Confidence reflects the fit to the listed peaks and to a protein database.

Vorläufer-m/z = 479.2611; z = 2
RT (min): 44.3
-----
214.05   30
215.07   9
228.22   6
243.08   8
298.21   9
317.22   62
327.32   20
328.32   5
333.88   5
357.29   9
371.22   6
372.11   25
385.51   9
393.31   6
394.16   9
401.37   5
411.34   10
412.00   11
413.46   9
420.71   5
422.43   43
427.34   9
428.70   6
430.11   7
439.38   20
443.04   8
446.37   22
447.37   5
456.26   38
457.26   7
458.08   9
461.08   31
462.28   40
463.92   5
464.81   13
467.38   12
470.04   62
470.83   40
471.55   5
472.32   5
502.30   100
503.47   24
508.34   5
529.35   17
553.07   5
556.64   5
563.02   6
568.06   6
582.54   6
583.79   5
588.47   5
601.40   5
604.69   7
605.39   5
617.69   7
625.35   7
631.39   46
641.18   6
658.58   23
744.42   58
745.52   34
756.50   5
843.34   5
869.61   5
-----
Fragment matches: b2 214.05, b3 327.32, b4 456.26, b4 M+1 457.26, precursor-H2O++ 470.04, y4 502.30, y4 M+1 503.47, y5 631.39, y6 744.42, y6 M+1 745.52
Call: VNLEPMVR - 98%
Mods: none; Chemical formula: C41H72N12O12S; Bonds covered: 3 of 7; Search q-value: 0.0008; Protein match: Coiled-coil domain-containing protein 71L (CCDC71L, Q8N9Z2); Taxon: Homo sapiens; Precursor neutral mass: 956.508 Da

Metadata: Material from Homo sapiens was analysed. The enzyme used for digestion was trypsin. Fragmentation was carried out by CID, with LTQ Orbitrap Velos as the instrument. Expect fragment mass errors of up to 0.5 m/z.